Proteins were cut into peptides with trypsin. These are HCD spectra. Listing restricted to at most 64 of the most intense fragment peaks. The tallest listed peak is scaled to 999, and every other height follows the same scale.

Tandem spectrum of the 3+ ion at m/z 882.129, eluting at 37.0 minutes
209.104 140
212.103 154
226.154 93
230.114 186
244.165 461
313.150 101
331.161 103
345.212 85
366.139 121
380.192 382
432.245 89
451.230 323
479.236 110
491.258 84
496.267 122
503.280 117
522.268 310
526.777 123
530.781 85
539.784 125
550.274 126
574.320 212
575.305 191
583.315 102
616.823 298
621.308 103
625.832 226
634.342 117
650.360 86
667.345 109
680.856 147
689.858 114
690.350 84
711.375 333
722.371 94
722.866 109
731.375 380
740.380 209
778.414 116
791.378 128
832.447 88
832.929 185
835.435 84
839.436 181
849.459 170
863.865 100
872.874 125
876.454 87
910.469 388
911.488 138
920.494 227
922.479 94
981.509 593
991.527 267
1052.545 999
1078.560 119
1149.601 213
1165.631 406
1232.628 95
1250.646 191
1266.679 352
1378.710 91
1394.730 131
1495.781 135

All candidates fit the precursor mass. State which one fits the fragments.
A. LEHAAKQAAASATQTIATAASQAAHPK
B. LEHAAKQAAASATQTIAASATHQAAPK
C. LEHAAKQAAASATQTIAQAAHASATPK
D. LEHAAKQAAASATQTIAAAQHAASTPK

The answer is D.

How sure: 99%
Fragment matches:
244.165	y2
345.212	y3
432.245	y4
503.280	y5
574.320	y6
711.375	y7
839.436	y8
910.469	y9
981.509	y10
491.258	y10++
1052.545	y11
526.777	y11++
1165.631	y12
583.315	y12++
1266.679	y13
1394.730	y14
1495.781	y15
380.192	b3
451.230	b4
522.268	b5
650.360	b6
778.414	b7
849.459	b8
920.494	b9
991.527	b10
496.267	b10++
1078.560	b11
539.784	b11++
1149.601	b12
575.305	b12++
1250.646	b13
625.832	b13++
1378.710	b14
689.858	b14++
740.380	b15++
832.447	b17++
226.154	y2-H2O
530.781	b11-H2O++
1232.628	b13-H2O
616.823	b13-H2O++
680.856	b14-H2O++
731.375	b15-H2O++
876.454	p-NH3+++
209.104	internal HA
212.103	internal TQ-H2O
230.114	internal TQ
313.150	internal TQT-H2O
331.161	internal TQT